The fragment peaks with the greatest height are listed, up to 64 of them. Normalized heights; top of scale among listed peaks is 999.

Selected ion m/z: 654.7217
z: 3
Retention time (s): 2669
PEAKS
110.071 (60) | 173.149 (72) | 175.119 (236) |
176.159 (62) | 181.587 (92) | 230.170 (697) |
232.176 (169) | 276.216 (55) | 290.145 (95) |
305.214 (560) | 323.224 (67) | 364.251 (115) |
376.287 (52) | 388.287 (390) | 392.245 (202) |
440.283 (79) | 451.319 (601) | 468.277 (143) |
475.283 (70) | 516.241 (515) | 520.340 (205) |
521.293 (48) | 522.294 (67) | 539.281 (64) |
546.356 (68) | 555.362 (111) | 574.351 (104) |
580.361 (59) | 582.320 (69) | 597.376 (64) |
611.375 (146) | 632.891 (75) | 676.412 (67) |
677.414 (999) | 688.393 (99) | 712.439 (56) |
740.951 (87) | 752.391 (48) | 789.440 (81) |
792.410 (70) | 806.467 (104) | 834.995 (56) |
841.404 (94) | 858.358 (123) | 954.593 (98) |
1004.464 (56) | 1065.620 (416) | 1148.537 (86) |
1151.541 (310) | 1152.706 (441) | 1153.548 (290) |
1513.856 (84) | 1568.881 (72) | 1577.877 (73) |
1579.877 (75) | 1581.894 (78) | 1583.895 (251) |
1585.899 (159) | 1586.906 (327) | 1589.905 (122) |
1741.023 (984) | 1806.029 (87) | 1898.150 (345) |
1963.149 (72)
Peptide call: (+304.21)-SM(+15.99)VNTK(+304.21)PEK(+304.21), 0.99
Molecular formula: C67[13C]21H151N15[15N]6O25S
Calculated mass: 1961.1437 Da
Error: -0.2 ppm
Bonds covered: 7 of 8
From protein: Hsp90 co-chaperone Cdc37 (Cdc37, Q61081)
Residues: 128-136
Residues whose order the peaks leave open: V3-N4
Fragment annotation:
mz,ion
677.414,y3
451.319,y1
305.214,intact tag
392.245,b1
364.251,a1
555.362,y4^2+
574.351,b3-64
688.393,b4-64
789.440,b5-64
475.283,b2-64
546.356,y4-18^2+
597.376,y5-17^2+
539.281,b2
580.361,y2
712.439,y7^2+
752.391,b4

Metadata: The sample was prepared from Mus musculus. Sample conditions: material: chondrocytes; extract: total protein (unenriched); fraction: 11. The peptides result from digestion with trypsin. The peptides were measured on Orbitrap Fusion Lumos.